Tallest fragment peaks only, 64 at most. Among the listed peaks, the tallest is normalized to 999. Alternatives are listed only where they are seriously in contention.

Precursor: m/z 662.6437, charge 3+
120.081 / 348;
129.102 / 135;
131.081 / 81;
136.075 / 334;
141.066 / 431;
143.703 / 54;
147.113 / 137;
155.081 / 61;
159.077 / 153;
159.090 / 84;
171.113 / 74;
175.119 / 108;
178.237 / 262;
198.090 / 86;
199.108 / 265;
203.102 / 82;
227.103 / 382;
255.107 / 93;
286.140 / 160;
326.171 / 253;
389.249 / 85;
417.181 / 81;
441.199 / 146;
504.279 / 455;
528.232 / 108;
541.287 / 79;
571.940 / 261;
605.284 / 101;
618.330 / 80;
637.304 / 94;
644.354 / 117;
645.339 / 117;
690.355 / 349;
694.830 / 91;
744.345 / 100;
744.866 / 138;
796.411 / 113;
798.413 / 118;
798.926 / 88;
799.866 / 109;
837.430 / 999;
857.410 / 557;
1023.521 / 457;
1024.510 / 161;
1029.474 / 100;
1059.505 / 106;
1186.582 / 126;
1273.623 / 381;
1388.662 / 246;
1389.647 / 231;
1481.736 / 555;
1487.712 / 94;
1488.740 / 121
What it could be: {"GTNPEVDSYSVFWDNKK": "99%"}
PTMs: none
Elemental formula: C89H128N22O30
Cleavages seen: 12 of 16
Organism: Trichoplusia ni
Measured neutral mass: 1984.909 Da
Stretches of unproven order: G1-T2, P4-E5, S10-V11, N15-K16
Fragment matches: y6 at 837.43, y14++ at 857.41, y8 at 1023.52, y4 at 504.28, b2-H2O at 141.07, internal PE at 227.10, y10 at 1273.62, y5 at 690.36, imm F at 120.08, imm Y at 136.08, internal PE-CO at 199.11, y14+++ at 571.94, internal PEV at 326.17, y11 at 1388.66, b2 at 159.08, internal PEVD at 441.20, y1 at 147.11, y1-H2O at 129.10, y9 at 1186.58, y13-H2O++ at 799.87, internal PEVDS at 528.23, y10++ at 637.30, y12 at 1487.71, b3-H2O at 255.11, y11++ at 694.83, y3 at 389.25, imm W at 159.09, a2 at 131.08

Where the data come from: Species listed for the study: Spodoptera frugiperda and Trichoplusia ni. Conditions of this sample: strain: High Five; material: cells; extract: tryptic peptides, high pH reversed-phase prefractionated; method: MaxQuant Andromeda peak list, HCD FTMS. Proteins were subjected to digestion with trypsin. The software merged each recognised isotope cluster into one peak at charge 1.